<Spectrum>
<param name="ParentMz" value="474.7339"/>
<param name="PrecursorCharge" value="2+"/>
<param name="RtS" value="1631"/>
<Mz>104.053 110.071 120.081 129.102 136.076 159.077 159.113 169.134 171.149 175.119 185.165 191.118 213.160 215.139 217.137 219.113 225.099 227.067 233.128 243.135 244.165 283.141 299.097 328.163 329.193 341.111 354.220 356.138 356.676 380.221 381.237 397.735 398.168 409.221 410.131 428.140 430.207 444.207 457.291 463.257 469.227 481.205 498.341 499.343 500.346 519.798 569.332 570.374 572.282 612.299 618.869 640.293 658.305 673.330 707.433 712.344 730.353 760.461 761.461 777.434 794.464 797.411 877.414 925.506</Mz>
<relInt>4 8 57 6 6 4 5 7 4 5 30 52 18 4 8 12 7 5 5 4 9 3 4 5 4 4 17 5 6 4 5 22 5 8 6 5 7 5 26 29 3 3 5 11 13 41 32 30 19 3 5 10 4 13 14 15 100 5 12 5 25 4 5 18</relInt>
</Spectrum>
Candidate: AFGTYSFR
Confidence in the match: secure
Molecular formula: C45H61N11O12 | Mass error: +3.3 ppm | Share of listed intensity explained: 38% | Bonds covered: 6 of 7 | Protein: Virion core protein (Lumpy skin disease virus)-like protein (Celly_1134, F0RFL4) | Residues: 132-139 | Precursor neutral mass: 947.453 Da | Residues whose order the peaks leave open: S6-F7
Ions assigned:
175.119 → y1
409.221 → y3
572.282 → y4
673.330 → y5
730.353 → y6
877.414 → y7
219.113 → b2
328.163 → y5-H2O^2
712.344 → y6-H2O
356.676 → y6-H2O^2
430.207 → y7-H2O^2
191.118 → a2
398.168 → internal-YSF
120.081 → imm. F
136.076 → imm. Y
Probable second peptide in the scan: VLEDGGSVVLMSHLGRPK (4+, m/z 474.26): b2 213.160, y2 244.165, y4 457.291, y5 570.374, b7 658.305, y6 707.433, y7 794.464, y8 925.506

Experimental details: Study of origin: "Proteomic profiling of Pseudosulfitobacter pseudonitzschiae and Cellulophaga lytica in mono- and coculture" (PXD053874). The study covers Cellulophaga lytica and Pseudosulfitobacter pseudonitzschiae. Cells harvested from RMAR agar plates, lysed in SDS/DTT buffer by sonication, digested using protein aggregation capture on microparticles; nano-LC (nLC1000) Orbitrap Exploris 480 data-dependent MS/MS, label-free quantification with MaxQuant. Experimental condition: material: cells from agar colonies; medium: RMAR agar (1.2% agar). The peptides come from proteins digested with trypsin. Fragment spectra were generated by HCD and measured on Orbitrap Exploris 480.